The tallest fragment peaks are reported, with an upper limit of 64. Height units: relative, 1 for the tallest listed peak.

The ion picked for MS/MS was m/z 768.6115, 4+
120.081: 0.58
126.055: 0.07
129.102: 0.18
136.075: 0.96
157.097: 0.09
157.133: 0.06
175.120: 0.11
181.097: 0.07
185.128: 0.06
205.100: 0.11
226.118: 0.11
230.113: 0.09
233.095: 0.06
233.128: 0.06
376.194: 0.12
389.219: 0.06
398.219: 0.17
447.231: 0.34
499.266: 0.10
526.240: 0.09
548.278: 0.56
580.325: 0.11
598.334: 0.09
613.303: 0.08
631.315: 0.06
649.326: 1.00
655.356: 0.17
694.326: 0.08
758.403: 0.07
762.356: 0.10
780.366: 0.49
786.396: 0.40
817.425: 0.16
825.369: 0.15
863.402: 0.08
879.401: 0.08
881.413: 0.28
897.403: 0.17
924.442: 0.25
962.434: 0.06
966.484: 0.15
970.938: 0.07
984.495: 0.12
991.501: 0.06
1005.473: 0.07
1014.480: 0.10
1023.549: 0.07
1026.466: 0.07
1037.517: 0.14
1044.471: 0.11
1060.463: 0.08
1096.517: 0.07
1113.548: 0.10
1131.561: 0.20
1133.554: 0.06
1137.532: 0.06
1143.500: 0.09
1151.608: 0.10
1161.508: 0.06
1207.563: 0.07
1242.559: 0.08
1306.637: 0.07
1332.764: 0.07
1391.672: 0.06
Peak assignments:
- y1 +R, 175.120
- y3 +NS, 376.194
- y4 +A, 447.231
- y5 +T, 548.278
- y6 +T, 649.326
- y7 +M, 780.366
- y8 +T, 881.413
- y9 +Y, 1044.471
- y16++, 970.938
- y21+++, 825.369
- b3 +LFH, 398.219
- b4 +T, 499.266
- b5 +V, 598.334
- b6 +G, 655.356
- b7 +M, 786.396
- b9 +PT, 984.495
- b10 +F, 1131.561
- b12 +PY, 1391.672
- b17++, 1014.480
- y6-H2O, 631.315
- y7-H2O, 762.356
- y8-H2O, 863.402
- y9-H2O, 1026.466
- b5-H2O, 580.325
- b9-H2O, 966.484
- b10-H2O, 1113.548
- b17-H2O++, 1005.473
- b19-H2O++, 1137.532
- a7, 758.403
- int(VG-CO), 129.102
- int(VG), 157.097
- int(TM-CO), 205.100
- int(TM), 233.095
- int(PYK), 389.219
- immonium F, 120.081
- immonium Y, 136.075
Candidates:
1. LFHTVGMPTFPYKYESEYTMTTANSR (prob. 0.99)
Calculated mass: 3070.4205 Da
Mass error: -1.2 ppm
Intensity explained: 75%
Residues whose order the peaks leave open: L1-H3, P8-T9, P11-Y12, K13-E17, N24-S25

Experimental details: The enzyme used for digestion was trypsin. Fragmentation was carried out by HCD, with Q Exactive HF as the instrument.